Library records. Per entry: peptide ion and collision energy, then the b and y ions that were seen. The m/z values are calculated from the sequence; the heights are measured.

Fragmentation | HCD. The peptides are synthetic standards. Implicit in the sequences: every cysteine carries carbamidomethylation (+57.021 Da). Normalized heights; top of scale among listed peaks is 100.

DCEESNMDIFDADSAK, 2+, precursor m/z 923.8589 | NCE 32
147.1128 (34) "y1"
218.1499 (13) "y2"
276.0649 (69) "b2"
305.1819 (44) "y3"
405.1075 (45) "b3"
420.2089 (34) "y4"
491.2460 (63) "y5"
534.1500 (25) "b4"
606.2729 (57) "y6"
753.3414 (100) "y7"
866.4254 (45) "y8"
981.4524 (56) "y9"
1112.4928 (47) "y10"
1226.5358 (25) "y11"
1313.5677 (53) "y12"
1442.6104 (22) "y13"
1571.6530 (15) "y14"

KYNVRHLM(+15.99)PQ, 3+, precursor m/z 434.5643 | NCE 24
147.0764 (12) "y1"
244.1292 (65) "y2"
391.1646 (3) "y3"
399.7221 (6) "b6++"
456.2641 (16) "b7++"
529.7819 (100) "b8++"
578.3082 (9) "b9++"

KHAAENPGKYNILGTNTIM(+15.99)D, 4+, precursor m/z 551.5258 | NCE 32
134.0448 (40) "y1"
266.1612 (8) "b2"
281.0802 (100) "y2"
326.1641 (7) "b6++"
337.1983 (6) "b3"
374.6905 (2) "b7++"
394.1642 (7) "y3"
403.2012 (2) "b8++"
404.2036 (1) "b11+++"
408.2354 (3) "b4"
441.8983 (2) "b12+++"
467.2487 (4) "b9++"
479.5930 (1) "b13+++"
532.2827 (3) "b15+++"
537.2780 (11) "b5"
548.7803 (3) "b10++"
570.2971 (3) "b16+++"
603.9796 (19) "b17+++"
605.8018 (29) "b11++"
651.3209 (18) "b6"
662.3439 (44) "b12++"
718.8859 (13) "b13++"
747.3966 (8) "b14++"
767.3240 (2) "y7"
797.9205 (7) "b15++"
805.3951 (4) "b8"
854.9419 (8) "b16++"
905.4658 (7) "b17++"
933.4901 (3) "b9"